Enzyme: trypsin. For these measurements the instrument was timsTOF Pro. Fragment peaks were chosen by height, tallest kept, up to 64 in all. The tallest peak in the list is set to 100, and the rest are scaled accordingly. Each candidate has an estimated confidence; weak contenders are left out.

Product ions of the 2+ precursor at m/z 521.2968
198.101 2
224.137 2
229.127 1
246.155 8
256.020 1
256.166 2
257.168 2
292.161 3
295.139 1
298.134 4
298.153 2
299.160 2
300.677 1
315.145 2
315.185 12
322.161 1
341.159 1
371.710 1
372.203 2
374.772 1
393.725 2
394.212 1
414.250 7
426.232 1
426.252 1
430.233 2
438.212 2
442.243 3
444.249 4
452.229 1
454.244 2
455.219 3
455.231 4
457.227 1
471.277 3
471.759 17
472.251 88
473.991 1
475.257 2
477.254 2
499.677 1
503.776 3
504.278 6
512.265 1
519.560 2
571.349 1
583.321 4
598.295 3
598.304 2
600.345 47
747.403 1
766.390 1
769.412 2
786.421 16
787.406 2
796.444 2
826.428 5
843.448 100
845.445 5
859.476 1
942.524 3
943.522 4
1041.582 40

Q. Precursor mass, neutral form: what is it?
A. The calculation (m/z − 1.00728) × 2 returns 1040.579 Da.

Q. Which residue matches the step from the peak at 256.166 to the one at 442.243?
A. They sit 186.077 apart, and that matches tryptophan (W) (residue mass 186.079).

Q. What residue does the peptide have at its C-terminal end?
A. R = arginine.

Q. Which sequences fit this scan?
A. VVGWKPEAR
Match probability: 0.99

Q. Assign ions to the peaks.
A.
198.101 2 unknown
224.137 2 unknown
229.127 1 y2-NH3
246.155 8 y2
256.020 1 unknown
256.166 2 b3
257.168 2 unknown
292.161 3 y5-NH3 2+
295.139 1 unknown
298.134 4 unknown
298.153 2 unknown
299.160 2 unknown
300.677 1 y5 2+
315.145 2 unknown
315.185 12 unknown
322.161 1 unknown
341.159 1 unknown
371.710 1 unknown
372.203 2 internal GWK
374.772 1 unknown
393.725 2 unknown
394.212 1 unknown
414.250 7 a4
426.232 1 internal KPEA
426.252 1 unknown
430.233 2 unknown
438.212 2 unknown
442.243 3 b4
444.249 4 unknown
452.229 1 unknown
454.244 2 y4-H2O
455.219 3 y4-NH3
455.231 4 unknown
457.227 1 unknown
471.277 3 unknown
471.759 17 y8 2+
472.251 88 y4
473.991 1 unknown
475.257 2 unknown
477.254 2 unknown
499.677 1 unknown
503.776 3 unknown
504.278 6 unknown
512.265 1 unknown
519.560 2 unknown
571.349 1 unknown
583.321 4 y5-NH3
598.295 3 unknown
598.304 2 unknown
600.345 47 y5
747.403 1 unknown
766.390 1 unknown
769.412 2 y6-NH3
786.421 16 y6
787.406 2 unknown
796.444 2 b7
826.428 5 y7-NH3
843.448 100 y7
845.445 5 unknown
859.476 1 unknown
942.524 3 y8
943.522 4 unknown
1041.582 40 prec

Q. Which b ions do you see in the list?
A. b3, b4 and b7.

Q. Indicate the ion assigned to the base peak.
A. Identity of m/z 843.448: y7 - the last 7 residues (GWKPEAR), charge 1+.

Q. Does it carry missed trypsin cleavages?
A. Missed sites: 0.

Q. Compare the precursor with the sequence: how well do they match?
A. Compared with the calculated m/z (521.2956), the error amounts to +2.2 ppm.